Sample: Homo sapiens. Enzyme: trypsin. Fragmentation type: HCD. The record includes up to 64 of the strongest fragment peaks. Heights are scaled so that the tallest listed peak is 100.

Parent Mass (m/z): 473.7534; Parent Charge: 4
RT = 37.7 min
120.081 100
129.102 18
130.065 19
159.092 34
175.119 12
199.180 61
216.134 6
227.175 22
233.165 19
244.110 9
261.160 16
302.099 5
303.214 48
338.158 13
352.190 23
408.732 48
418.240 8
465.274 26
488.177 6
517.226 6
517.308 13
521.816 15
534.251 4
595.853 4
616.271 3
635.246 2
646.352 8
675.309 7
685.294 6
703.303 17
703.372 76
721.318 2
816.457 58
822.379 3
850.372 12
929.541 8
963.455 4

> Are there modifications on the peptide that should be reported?
No.

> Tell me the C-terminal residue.
R, that is, arginine.

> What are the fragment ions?
175.12 y1 +R | 303.21 y2 +K | 418.24 y3 +D | 517.31 y4 +V | 646.35 y5 +E | 703.37 y6 +G | 352.19 y6(2+) | 816.46 y7 +L | 408.73 y7(2+) | 929.54 y8 +I | 465.27 y8(2+) | 521.82 y9(2+) +L | 216.13 b2 +SK | 517.23 b5 +DEG | 703.30 b6 +W | 850.37 b7 +F | 963.46 b8 +L | 685.29 b6-H2O | 675.31 a6 | 822.38 a7 | 199.18 internal LI-CO | 227.18 internal LI | 233.17 internal FL-CO | 261.16 internal FL | 302.10 internal DEG | 488.18 internal DEGW | 120.08 immonium F | 159.09 immonium W

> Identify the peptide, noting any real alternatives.
SKDEGWFLILGEVDKR
Chance of being right: 0.99
Alternatives: nothing close